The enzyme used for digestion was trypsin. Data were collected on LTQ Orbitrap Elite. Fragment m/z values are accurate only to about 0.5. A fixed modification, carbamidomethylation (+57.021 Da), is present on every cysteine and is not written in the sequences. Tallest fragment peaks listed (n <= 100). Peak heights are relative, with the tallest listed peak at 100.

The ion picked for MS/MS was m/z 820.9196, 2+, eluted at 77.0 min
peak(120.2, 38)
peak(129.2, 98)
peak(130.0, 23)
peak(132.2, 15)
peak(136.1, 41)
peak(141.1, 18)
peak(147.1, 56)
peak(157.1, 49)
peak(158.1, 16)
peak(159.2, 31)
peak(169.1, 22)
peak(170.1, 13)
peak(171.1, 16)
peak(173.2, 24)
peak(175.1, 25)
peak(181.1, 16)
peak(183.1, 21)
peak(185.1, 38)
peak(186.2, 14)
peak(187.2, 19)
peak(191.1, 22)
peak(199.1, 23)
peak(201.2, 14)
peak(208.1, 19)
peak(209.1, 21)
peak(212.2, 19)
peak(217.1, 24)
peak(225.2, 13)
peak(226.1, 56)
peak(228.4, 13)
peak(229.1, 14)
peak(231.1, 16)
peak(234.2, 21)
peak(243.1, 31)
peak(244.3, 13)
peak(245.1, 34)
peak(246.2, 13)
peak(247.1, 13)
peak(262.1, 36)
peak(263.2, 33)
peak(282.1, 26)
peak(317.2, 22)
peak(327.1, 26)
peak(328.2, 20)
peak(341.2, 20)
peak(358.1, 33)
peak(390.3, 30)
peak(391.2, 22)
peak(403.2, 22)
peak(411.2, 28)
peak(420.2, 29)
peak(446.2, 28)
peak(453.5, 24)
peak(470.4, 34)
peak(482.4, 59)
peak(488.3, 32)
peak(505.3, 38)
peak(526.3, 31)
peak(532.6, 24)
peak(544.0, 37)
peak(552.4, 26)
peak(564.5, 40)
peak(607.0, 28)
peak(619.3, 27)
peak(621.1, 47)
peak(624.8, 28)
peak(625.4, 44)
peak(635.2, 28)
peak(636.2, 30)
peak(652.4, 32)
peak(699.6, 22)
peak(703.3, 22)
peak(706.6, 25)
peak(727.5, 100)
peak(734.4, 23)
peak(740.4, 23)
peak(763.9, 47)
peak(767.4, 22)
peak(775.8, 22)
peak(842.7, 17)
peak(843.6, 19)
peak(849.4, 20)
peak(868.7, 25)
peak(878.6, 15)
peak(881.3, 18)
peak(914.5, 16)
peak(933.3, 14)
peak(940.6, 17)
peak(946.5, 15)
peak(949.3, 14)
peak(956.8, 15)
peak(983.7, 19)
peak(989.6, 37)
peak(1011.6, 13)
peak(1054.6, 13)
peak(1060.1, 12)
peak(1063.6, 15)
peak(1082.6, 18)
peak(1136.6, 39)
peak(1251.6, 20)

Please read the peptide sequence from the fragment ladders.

Taking the precursor at m/z 820.9196 with its charge of 2+, we get a neutral mass of 1639.825 Da.

y series read C-terminus first; origin at water plus a proton (19.018):
y1 147.1: +128.1 = K/Q
y2 246.2: +99.1 = V
y3 317.2: +71.0 = A
y4 446.2: +129.0 = E
y? 727.5: +281.3 = an unread stretch
y? 989.6: +262.1 = perhaps D + F, or D + M(+15.99), or M + M, or V + Y (order unknown)
y? 1136.6: +147.0 = F
y? 1251.6: +115.0 = D
How far from the last y ion to MH+? 389.2 = an unread stretch

b-ion ladder, read starting at the N-terminus, from a single proton (1.007):
b2 262.1: +261.1 = perhaps C(+57.02) + T, or F + N, or M(+15.99) + N (order unknown)
b3 390.3: +128.2 = K/Q
b4 505.3: +115.0 = D
b5 652.4: +147.1 = F
b7 914.5: +262.1 = perhaps D + F, or D + M(+15.99), or M + M, or V + Y (order unknown)
b8 1011.6: +97.1 = P
b9 1082.6: +71.0 = A

From b 1082.6, y 446.2 and the neutral mass: 113.0 = L/I

Reading, N- to C-terminus: [261.1 Da](K/Q)DF[262.1 Da]PALEAV(K/Q) (unresolved stretches are given as masses). L stands for leucine or isoleucine, which have the same mass.

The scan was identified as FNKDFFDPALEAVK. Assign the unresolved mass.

FN accounts for the 261.1 gap (calc. 261.111).
FD accounts for the 262.1 gap (calc. 262.095).
The whole peptide comes to 1639.825 Da, against 1639.825 measured.

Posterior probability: 99%
Annotated peaks: 147.1 y1, 246.2 y2, 317.2 y3, 446.2 y4, 727.5 y7, 989.6 y9, 1136.6 y10, 1251.6 y11, 262.1 b2, 390.3 b3, 505.3 b4, 652.4 b5, 914.5 b7, 1011.6 b8, 1082.6 b9, 129.2 y1-H2O, 245.1 b2-NH3, 488.3 b4-NH3, 635.2 b5-NH3, 234.2 a2, 1054.6 a9